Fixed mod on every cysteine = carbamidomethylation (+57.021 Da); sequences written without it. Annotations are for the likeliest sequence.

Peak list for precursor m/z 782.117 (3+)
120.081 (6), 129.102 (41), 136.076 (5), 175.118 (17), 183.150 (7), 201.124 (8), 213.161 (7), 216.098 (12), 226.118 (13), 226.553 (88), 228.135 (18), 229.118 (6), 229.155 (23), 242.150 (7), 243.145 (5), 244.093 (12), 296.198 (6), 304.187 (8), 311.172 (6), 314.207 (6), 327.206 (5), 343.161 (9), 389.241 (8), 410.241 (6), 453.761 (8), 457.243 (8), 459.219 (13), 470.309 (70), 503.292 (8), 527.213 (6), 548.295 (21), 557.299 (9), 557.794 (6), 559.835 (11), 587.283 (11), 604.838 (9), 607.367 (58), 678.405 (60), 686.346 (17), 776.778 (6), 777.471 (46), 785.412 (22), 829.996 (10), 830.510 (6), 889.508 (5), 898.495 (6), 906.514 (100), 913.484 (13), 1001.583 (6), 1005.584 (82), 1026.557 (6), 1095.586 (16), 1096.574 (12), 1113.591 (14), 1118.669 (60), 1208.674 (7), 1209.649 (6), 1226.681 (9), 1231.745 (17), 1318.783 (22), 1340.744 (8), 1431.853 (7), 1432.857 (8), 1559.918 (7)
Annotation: y1 +R 175.118 | y4 +PVV 470.309 | y5 +H 607.367 | y5++ 304.187 | y6 +A 678.405 | y7 +V 777.471 | y7++ 389.241 | y8 +E 906.514 | y8++ 453.761 | y9 +V 1005.584 | y9++ 503.292 | y10 +L 1118.669 | y10++ 559.835 | y11 +I 1231.745 | y12 +S 1318.783 | y13 +L 1431.853 | y14 +Q 1559.918 | y15++ +V 829.996 | b2 +TN 216.098 | b4 +KD 459.219 | b5 +Q 587.283 | b6 +V 686.346 | b7 +V 785.412 | b8 +Q 913.484 | b8++ 457.243 | b9 +L 1026.557 | b10 +S 1113.591 | b10++ 557.299 | b11 +I 1226.681 | b10-H2O 1095.586 | b10-NH3 1096.574 | b10-H2O++ 548.295 | b11-H2O 1208.674 | b11-NH3 1209.649 | b11-H2O++ 604.838 | internal-LS 201.124 | internal-LV 213.161 | internal-QV 228.135 | internal-VE 229.118 | internal-QL 242.150 | internal-NK 243.145 | internal-DQ 244.093 | internal-PVV 296.198 | internal-LSI 314.207 | internal-DQV 343.161 | y13 M+1 1432.857
Candidate: TNKDQVVQLSILVEVAHPVVR
Confidence: near certain
Other candidates: -
Modified residues: none | Elemental formula: C104H178N30O31 | Cleavages seen: 16 of 20 | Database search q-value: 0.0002 | Protein match: DUF4438 domain-containing protein (CBS1_09880, A0AAE5XDD6) | Precursor neutral mass: 2343.329 Da

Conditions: Source organism: Fervidobacterium changbaicum. Bead-beating protein extraction, short SDS-PAGE migration, single band excision, cysteine alkylation, trypsin digestion; Exploris 480 data-dependent acquisition, label-free spectral counting. Proteolytic enzyme: trypsin. Instrument = Orbitrap Exploris 480.